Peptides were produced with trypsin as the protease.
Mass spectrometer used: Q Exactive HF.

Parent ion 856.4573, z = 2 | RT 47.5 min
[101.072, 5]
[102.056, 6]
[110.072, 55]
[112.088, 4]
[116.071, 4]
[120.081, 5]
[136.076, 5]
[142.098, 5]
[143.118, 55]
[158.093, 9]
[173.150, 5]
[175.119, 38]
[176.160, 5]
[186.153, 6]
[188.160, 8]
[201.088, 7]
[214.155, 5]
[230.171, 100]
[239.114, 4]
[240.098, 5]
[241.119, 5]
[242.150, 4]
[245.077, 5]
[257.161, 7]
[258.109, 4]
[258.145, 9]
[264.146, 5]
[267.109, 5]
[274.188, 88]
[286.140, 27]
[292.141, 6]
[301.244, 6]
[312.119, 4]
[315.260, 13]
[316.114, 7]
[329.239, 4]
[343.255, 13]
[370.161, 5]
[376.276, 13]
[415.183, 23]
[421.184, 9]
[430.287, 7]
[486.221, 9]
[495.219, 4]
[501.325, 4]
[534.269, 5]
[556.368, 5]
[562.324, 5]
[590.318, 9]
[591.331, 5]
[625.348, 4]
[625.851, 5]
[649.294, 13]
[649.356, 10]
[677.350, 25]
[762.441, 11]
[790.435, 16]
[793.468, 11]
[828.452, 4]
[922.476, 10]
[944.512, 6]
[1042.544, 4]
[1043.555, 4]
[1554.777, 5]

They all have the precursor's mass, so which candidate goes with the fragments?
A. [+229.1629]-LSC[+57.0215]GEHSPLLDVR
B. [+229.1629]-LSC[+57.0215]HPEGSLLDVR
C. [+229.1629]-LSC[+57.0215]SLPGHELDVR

Select C ([+229.1629]-LSC[+57.0215]SLPGHELDVR). Count the b and y ions that match: 5 for A, 5 for B and 9 for C.

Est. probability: 99%
Fragment matches: cleaved tag = 230.171, y2 = 274.188, imm H = 110.072, y1 = 175.119, b4 = 677.350, b5 = 790.435, a1 = 315.260, internal PGHELD = 649.294, b1 = 343.255, a5 = 762.441, a4 = 649.356, y8 = 922.476, internal PGHE = 421.184, b3 = 590.318, y1-NH3 = 158.093, y2-NH3 = 257.161, b2 = 430.287, imm E = 102.056, internal PGH = 292.141, b7 = 944.512, internal PGHEL = 534.269, a3 = 562.324, internal HELD = 495.219, imm R-NH3 = 112.088